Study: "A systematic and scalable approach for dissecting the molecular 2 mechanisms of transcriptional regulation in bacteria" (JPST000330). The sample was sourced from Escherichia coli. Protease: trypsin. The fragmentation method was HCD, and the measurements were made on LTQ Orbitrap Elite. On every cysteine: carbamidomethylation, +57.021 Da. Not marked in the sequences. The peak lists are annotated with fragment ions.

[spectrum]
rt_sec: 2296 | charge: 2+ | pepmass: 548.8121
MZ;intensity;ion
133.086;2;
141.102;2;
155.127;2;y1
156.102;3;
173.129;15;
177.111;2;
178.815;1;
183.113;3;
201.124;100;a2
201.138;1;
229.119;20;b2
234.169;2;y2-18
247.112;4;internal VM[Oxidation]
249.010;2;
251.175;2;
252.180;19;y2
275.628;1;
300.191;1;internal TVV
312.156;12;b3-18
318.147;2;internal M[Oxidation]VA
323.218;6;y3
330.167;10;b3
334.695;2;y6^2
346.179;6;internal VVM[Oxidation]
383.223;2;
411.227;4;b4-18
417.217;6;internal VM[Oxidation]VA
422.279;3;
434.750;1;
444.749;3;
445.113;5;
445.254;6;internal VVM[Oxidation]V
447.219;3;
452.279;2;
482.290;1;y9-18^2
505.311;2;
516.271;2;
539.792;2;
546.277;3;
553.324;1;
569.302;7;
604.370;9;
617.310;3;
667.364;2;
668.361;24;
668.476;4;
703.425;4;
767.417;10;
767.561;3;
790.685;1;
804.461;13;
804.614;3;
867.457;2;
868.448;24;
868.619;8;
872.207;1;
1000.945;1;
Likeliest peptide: DITVVM[Oxidation]VAPK[Label:13C(6)15N(2)]
Match probability: 99%
Calculated mass: 1095.6089 Da; Precursor error: +0.7 ppm; Share of listed intensity explained: 53%; Backbone bonds with an ion: 6 of 9; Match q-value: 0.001; From protein: Ketol-acid reductoisomerase (NADP(+)) (ilvC, P58256); Precursor neutral mass: 1095.610 Da